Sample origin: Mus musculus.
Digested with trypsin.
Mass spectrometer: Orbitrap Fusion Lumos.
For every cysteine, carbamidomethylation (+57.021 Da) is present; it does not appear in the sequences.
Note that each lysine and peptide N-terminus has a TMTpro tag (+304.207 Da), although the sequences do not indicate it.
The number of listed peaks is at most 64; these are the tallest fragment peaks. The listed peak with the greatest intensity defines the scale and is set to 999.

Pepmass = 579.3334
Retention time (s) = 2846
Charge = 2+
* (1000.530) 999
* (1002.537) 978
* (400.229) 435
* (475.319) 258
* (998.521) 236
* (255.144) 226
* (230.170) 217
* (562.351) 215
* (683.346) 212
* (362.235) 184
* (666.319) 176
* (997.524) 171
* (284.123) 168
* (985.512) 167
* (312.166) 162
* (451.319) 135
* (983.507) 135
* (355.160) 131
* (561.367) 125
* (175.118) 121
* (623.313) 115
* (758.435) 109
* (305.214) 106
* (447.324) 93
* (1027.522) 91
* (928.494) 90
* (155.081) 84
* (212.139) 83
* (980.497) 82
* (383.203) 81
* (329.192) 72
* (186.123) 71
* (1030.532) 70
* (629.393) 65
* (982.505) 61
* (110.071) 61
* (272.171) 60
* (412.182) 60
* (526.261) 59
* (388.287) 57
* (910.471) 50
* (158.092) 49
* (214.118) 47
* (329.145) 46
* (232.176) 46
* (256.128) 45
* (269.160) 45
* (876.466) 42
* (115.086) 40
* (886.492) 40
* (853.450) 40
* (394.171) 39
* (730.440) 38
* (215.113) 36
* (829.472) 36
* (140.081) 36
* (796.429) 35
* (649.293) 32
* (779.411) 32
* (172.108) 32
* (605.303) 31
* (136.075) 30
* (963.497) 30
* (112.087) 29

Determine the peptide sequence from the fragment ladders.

Precursor: m/z 579.3334; charge: 2+; neutral mass: 1156.652 Da.

The y series goes from the C-terminus, and its starting value is water plus a proton (19.018):
y1 175.118: +156.100 = R
y2 272.171: +97.053 = P
y3 329.192: +57.021 = G
y4 400.229: +71.037 = A
y? 683.346: +283.117 = tentatively P + W, order unknown
y? 796.429: +113.083 = L/I
Subtracting the last y ion from MH+: 361.23 = G with the terminal +304.21

b series | from N-terminus | start H+ (1.007):
b1 362.235: +361.228 = G with the terminal +304.21
b2 475.319: +113.084 = L/I
b4 629.393: +154.074 = tentatively G + P, order unknown
b5 758.435: +129.042 = E
b6 829.472: +71.037 = A
b7 886.492: +57.020 = G
MH+ less water exceeds the last b ion by 253.16, corresponding to tentatively P + R, order unknown

Reading, N- to C-terminus: GL{154.074}EAGPR (unresolved stretches are given as masses). L is written for L/I.

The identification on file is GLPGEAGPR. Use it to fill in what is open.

The gap of 154.074 is PG, calculated 154.074.
The whole peptide comes to 1156.653 Da, against 1156.652 measured.

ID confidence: 0.99
Marked peaks: y4 = 400.229 | b2 = 475.319 | y2-NH3 = 255.144 | y7 = 683.346 | b1 = 362.235 | y7-NH3 = 666.319 | int PGE = 284.123 | y3-NH3 = 312.166 | int PGEA = 355.160 | y1 = 175.118 | b5 = 758.435 | intact tag = 305.214 | a2 = 447.324 | y4-NH3 = 383.203 | y3 = 329.192 | b4 = 629.393 | y2 = 272.171 | int PGEAG = 412.182 | y1-NH3 = 158.092 | b7 = 886.492 | a5 = 730.440 | b6 = 829.472 | y8 = 796.429 | imm. R-NH3 = 112.087